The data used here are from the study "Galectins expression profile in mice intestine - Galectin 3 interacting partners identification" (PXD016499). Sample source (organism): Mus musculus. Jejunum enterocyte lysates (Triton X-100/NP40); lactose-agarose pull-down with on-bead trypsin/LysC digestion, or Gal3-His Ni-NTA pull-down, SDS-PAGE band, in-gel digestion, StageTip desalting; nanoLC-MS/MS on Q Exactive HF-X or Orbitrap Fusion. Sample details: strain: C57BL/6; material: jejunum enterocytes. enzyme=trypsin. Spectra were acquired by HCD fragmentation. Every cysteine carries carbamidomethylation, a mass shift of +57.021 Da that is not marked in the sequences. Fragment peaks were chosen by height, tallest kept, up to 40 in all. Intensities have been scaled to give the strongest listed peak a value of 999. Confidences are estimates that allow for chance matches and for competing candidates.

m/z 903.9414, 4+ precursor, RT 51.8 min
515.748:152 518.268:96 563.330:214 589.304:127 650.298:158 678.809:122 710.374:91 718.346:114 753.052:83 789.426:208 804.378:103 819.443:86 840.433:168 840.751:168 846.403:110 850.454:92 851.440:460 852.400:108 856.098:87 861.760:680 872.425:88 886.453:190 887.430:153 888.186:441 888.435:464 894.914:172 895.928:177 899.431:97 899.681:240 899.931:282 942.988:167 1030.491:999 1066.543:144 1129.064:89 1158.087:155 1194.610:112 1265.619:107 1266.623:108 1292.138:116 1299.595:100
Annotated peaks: y10++ (515.748) | y5 (518.268) | y6 (589.304) | y13++ (650.298) | y14++ (678.809) | y7 (718.346) | b20+++ (753.052) | y8 (846.403) | b24+++ (861.760) | precursor-H2O++++ (899.431) | precursor-NH3++++ (899.681) | precursor-NH3++++ iso1 (899.931) | b17++ (942.988) | y10 (1030.491) | b20++ (1129.064) | b24++ (1292.138) | y13 (1299.595)
Likeliest peptide: FRPQTISRPLM(+15.99)GLGQADKDEGPGDPSQEAGTQGR (toss-up, 60%)
Precursor neutral mass: 3611.736 Da